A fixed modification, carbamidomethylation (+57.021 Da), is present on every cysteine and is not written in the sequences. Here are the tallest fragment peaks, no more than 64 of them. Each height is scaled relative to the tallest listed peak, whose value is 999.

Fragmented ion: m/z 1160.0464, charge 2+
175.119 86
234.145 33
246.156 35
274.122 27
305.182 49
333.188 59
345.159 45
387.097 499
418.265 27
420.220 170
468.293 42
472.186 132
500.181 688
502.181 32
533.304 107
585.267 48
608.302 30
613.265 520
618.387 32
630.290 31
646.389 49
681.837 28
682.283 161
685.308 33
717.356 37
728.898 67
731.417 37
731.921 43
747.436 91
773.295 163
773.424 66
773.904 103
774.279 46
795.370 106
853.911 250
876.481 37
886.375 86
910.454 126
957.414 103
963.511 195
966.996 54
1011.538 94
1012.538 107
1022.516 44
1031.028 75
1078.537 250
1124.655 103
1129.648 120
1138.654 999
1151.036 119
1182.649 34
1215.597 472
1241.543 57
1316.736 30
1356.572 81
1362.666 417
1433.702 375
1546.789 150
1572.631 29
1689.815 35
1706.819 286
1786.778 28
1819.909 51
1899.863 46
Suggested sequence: CDQ(-nh3)LICLAFHDSETLLSSAR, medium, 75%
Measured neutral mass: 2318.078 Da
Peaks accounted for:
175.12 y1
246.16 y2
274.12 IC internal
333.19 y3
345.16 CLA internal
387.10 b3
420.22 y4
472.19 a4
500.18 b4
533.30 y5
585.27 a5
608.30 y11++
613.27 b5
646.39 y6
681.84 y12++
717.36 y13++
747.44 y7
773.30 b6
773.90 y14++
853.91 y15++
876.48 y8
886.38 b7
910.45 y16++
957.41 b8
963.51 y9
967.00 y17++
1022.52 y18++
1078.54 y10
1151.04 precursor-H2O++
1215.60 y11
1241.54 b10
1356.57 b11
1362.67 y12
1433.70 y13
1546.79 y14
1706.82 y15
1786.78 b15
1819.91 y16
1899.86 b16

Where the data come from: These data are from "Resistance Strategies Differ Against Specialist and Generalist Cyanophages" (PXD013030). Sample details: organism: Synechococcus; treatment: cyanophage infection. Digested with trypsin. The peptide ions were fragmented by HCD; the mass spectrometer was Q Exactive.